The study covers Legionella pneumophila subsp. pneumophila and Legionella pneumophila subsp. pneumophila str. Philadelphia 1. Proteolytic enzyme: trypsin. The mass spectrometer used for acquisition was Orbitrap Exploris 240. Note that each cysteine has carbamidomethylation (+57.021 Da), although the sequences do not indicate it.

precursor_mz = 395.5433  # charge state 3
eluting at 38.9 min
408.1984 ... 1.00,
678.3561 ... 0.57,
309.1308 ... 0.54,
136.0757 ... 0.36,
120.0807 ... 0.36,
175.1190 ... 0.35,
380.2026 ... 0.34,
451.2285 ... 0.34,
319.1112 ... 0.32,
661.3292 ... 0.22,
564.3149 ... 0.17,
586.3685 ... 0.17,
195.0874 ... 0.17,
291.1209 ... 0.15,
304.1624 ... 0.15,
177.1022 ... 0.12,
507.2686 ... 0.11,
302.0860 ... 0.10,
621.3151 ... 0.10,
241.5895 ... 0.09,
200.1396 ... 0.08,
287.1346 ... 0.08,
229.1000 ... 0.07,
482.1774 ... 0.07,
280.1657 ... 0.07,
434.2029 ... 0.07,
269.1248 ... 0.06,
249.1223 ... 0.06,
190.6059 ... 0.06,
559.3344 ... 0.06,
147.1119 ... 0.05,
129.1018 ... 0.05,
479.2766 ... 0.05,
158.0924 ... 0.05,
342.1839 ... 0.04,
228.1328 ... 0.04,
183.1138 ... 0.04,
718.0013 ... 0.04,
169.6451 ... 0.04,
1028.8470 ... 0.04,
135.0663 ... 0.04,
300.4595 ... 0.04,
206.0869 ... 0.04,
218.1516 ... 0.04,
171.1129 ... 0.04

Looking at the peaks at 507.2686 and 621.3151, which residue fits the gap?
With a residue mass of 114.0429, asparagine (N) matches the gap of 114.0465.

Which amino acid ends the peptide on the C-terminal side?
Arginine [R].

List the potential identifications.
HGNVVNLFER, 0.99

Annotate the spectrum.
175.12 = y1; 304.16 = y2; 451.23 = y3; 564.31 = y4; 678.36 = y5; 195.09 = b2; 309.13 = b3; 408.20 = b4; 507.27 = b5; 621.32 = b6; 158.09 = y1-NH3; 287.13 = y2-NH3; 434.20 = y3-NH3; 661.33 = y5-NH3; 291.12 = b3-H2O; 380.20 = a4; 200.14 = internal NL-CO; 228.13 = internal NL; 120.08 = immonium F

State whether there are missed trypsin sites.
There are none.

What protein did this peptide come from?
Biotin carboxylase (lpg1829, Q5ZUG9, Legionella pneumophila), residues 241 to 250.

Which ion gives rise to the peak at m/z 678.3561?
m/z 678.3561: y5, the last 5 residues (NLFER), charge 1+.